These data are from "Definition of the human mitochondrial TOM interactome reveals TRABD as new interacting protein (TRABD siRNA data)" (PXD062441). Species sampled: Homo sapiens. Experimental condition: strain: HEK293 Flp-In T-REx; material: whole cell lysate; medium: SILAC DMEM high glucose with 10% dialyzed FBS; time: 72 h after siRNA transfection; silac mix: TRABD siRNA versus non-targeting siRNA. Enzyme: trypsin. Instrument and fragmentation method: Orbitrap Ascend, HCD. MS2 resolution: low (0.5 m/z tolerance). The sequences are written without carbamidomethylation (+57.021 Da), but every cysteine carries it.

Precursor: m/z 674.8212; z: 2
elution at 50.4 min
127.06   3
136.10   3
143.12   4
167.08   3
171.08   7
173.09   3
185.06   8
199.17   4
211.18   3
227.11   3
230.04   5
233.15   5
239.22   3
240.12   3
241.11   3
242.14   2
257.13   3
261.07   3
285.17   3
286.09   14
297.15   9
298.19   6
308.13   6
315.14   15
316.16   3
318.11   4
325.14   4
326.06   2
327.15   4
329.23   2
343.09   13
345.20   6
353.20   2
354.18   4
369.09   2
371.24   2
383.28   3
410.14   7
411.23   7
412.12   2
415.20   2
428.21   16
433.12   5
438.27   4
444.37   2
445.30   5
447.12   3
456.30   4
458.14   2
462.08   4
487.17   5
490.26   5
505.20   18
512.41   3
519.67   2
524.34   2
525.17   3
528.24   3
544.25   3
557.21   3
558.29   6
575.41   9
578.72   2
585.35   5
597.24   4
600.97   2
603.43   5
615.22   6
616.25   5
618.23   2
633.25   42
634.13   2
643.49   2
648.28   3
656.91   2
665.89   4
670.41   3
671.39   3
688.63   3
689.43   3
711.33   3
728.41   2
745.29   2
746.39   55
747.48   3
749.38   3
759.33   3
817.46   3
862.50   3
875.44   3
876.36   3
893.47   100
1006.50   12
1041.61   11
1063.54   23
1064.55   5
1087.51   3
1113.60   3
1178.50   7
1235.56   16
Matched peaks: y1 = 185.06 | y2 = 345.20 | y3 = 505.20 | y4 = 633.25 | y5 = 746.39 | y6 = 893.47 | y7 = 1006.50 | y8 = 1063.54 | y9 = 1178.50 | y10 = 1235.56 | b2 = 171.08 | b3 = 286.09 | b4 = 343.09 | b5 = 456.30 | b6 = 603.43 | y1-H2O = 167.08 | y2-H2O = 327.15 | y3-H2O = 487.17 | y4-H2O = 615.22 | b4-H2O = 325.14 | b5-H2O = 438.27 | b6-H2O = 585.35 | a2 = 143.12 | a4 = 315.14 | a5 = 428.21 | a6 = 575.41 | y4 iso1 = 634.13 | y5 iso1 = 747.48 | y8 iso1 = 1064.55
Likeliest peptide: LGDGLFLQCCR[Label:13C(6)15N(4)] (confidence 99%)
PTMs: a heavy SILAC label on R11 | Chemical formula: C50[13C]6H91N13[15N]4O17S2 | Theoretical neutral mass: 1347.6303 Da | Precursor mass error: -1.8 ppm | Intensity explained: 63% | Cleavages seen: 10 of 10 | Organism: Homo sapiens | Neutral mass: 1347.628 Da | Order not shown by the fragments: none